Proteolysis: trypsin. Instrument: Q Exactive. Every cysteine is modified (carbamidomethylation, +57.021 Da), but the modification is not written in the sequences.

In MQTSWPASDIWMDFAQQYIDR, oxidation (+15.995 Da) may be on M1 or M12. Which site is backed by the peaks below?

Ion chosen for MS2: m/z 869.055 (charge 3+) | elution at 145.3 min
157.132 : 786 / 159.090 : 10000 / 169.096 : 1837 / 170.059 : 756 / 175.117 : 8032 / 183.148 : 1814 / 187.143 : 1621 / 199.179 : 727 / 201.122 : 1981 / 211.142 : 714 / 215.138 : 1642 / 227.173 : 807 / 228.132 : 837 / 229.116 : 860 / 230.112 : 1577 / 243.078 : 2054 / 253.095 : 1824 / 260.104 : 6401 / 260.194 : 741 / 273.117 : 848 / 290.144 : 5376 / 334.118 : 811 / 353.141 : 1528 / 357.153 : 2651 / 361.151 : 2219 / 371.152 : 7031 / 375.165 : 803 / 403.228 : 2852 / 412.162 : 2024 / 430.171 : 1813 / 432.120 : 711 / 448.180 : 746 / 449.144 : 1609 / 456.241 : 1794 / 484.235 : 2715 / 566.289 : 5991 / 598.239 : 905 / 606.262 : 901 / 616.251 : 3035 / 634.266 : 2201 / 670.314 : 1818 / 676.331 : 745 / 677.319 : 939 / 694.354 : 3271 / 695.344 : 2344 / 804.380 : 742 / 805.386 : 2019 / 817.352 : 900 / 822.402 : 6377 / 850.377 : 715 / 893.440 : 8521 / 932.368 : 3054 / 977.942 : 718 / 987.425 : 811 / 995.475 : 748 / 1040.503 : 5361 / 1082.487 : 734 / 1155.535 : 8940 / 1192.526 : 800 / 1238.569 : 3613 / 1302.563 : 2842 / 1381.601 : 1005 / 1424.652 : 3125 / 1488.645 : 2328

Judged by b2+ at 260.104, b3+ at 361.151 and y11+ at 1488.645, the fit is to M12 and not to M1. It is on M12, making the peptide MQTSWPASDIWM[Oxidation]DFAQQYIDR.

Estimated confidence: 0.99
Peak annotations:
* 159.090 = Imm-W
* 169.096 = int PA
* 175.117 = y1+
* 201.122 = int DI-CO
* 229.116 = int DI
* 230.112 = int QT
* 243.078 = b2-NH3+
* 260.104 = b2+
* 273.117 = y2-NH3+
* 290.144 = y2+
* 334.118 = int WM[Oxidation]
* 357.153 = int TSW-H2O
* 361.151 = b3+
* 371.152 = int PASD
* 375.165 = int TSW
* 403.228 = y3+
* 430.171 = b4-H2O+
* 448.180 = b4+
* 449.144 = int WM[Oxidation]D
* 484.235 = int PASDI
* 566.289 = y4+
* 606.262 = a5+
* 616.251 = b5-H2O+
* 634.266 = b5+
* 670.314 = int PASDIW
* 676.331 = y5-H2O+
* 677.319 = y5-NH3+
* 694.354 = y5+
* 805.386 = y6-NH3+
* 822.402 = y6+
* 850.377 = y13-NH3++
* 893.440 = y7+
* 1040.503 = y8+
* 1155.535 = y9+
* 1238.569 = y10-CH4SO+
* 1302.563 = y10+
* 1424.652 = y11-CH4SO+
* 1488.645 = y11+